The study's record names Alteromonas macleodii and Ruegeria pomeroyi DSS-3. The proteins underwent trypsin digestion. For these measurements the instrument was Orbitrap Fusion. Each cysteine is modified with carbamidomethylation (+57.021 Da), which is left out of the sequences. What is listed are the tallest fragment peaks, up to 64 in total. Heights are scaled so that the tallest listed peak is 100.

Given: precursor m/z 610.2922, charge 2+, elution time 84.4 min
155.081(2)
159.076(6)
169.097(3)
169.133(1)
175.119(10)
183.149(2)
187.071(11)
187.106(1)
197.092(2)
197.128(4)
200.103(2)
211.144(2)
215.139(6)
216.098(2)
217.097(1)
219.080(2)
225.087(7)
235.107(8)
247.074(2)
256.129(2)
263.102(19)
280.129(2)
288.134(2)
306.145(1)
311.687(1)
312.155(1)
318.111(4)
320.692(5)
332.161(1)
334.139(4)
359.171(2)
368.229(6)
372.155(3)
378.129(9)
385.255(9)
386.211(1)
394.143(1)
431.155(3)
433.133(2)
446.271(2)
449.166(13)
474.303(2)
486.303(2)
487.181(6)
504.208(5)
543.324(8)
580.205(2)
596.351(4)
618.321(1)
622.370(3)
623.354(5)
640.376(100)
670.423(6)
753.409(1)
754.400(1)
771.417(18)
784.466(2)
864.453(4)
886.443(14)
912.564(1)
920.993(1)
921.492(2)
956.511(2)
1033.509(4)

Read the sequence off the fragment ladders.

The precursor appears at m/z 610.2922 with charge 2+; its neutral mass is 1218.570 Da.

The y ladder begins at 19.018 (water plus a proton) and is read from the C-terminus:
y1 175.119: +156.101 = R
y3 385.255: +210.136 = possibly L/I + P
y4 486.303: +101.048 = T
y5 543.324: +57.021 = G
y6 640.376: +97.052 = P
y7 771.417: +131.041 = M
y8 886.443: +115.026 = D
y9 1033.509: +147.066 = F
Whole peptide (MH+) minus the last y ion: 186.07 = possibly W, or A + D, or E + G

We read the b series from the N-terminus, starting from a proton (1.007):
b? 187.071: +186.064 = possibly W, or A + D, or E + G
b? 334.139: +147.068 = F
b? 449.166: +115.027 = D
b? 580.205: +131.039 = M

Result: [186.064]FDMPGT[210.136]R, incomplete where a mass is shown.

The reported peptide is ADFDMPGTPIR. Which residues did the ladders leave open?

186.064 Da is AD, whose residues add up to 186.064.
210.136 Da is PI, whose residues add up to 210.137.
Its calculated mass is 1218.570 Da, and the precursor gives 1218.570.

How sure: 0.99
Peak assignments:
| m/z | ion |
|---|---|
| 155.08 | internal PG |
| 159.08 | a_2 |
| 175.12 | y_1 |
| 183.15 | internal PI-CO |
| 187.07 | b_2 |
| 211.14 | internal PI |
| 219.08 | internal DM-CO |
| 235.11 | internal DF-CO |
| 247.07 | internal DM |
| 256.13 | internal PGT |
| 263.10 | internal DF |
| 306.15 | a_3 |
| 311.69 | y_6-H2O²⁺ |
| 320.69 | y_6²⁺ |
| 334.14 | b_3 |
| 368.23 | y_3-NH3 |
| 378.13 | internal DFD |
| 385.26 | y_3 |
| 386.21 | y_7²⁺ |
| 394.14 | internal FDM |
| 431.16 | b_4-H2O |
| 449.17 | b_4 |
| 486.30 | y_4 |
| 543.32 | y_5 |
| 580.21 | b_5 |
| 622.37 | y_6-H2O |
| 623.35 | y_6-NH3 |
| 640.38 | y_6 |
| 753.41 | y_7-H2O |
| 771.42 | y_7 |
| 886.44 | y_8 |
| 1033.51 | y_9 |
Likely also present: EISAGAAITVDRDNDKNPVVSLR (4+), giving y_4 474.30, y_6 670.42, y_7 784.47, y_8 912.56